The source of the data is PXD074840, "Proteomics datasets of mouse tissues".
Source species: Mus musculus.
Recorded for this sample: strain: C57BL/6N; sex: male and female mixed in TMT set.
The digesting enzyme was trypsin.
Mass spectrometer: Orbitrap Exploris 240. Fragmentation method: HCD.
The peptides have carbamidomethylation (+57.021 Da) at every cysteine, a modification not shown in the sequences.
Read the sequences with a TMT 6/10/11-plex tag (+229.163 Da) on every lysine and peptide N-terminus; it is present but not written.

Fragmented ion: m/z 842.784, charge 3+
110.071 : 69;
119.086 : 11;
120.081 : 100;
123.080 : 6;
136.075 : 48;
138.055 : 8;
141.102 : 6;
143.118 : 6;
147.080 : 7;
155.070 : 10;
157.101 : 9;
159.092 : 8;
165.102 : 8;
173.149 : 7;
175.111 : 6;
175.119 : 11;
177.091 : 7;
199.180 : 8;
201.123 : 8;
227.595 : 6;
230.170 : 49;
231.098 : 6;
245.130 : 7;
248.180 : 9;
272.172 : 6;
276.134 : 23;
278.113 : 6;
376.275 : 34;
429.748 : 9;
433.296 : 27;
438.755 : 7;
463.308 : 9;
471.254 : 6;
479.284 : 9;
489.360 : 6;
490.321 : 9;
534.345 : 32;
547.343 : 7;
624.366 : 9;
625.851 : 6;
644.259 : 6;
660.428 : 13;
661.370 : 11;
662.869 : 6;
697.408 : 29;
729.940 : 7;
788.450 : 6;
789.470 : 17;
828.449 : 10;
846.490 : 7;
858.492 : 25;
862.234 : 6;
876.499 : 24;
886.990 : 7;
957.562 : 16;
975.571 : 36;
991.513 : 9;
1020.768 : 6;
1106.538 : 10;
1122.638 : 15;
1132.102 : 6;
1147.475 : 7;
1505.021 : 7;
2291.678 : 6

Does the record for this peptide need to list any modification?
None to report.

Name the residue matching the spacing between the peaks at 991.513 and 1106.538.
The two peaks differ by 115.025; this matches aspartate (D), residue mass 115.027.

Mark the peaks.
* 376.28 = y1 +K
* 433.30 = y2 +G
* 534.35 = y3 +T
* 697.41 = y4 +Y
* 828.45 = y5 +M
* 991.51 = y6 +Y
* 1106.54 = y7 +D
* 490.32 = b2 +FI
* 547.34 = b3 +G
* 660.43 = b4 +L
* 789.47 = b5 +E
* 876.50 = b6 +S
* 975.57 = b7 +V
* 1122.64 = b8 +F
* 858.49 = b6-H2O
* 957.56 = b7-H2O
* 276.13 = int. FQ
* 120.08 = F immonium
* 136.08 = Y immonium
* 230.17 = whole tag

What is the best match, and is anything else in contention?
FIGLESVFQAVDYMYTGK
Certainty: confident, 99%

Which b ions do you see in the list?
b2, b3, b4, b5, b6, b7 and b8.

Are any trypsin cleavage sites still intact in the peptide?
No, none.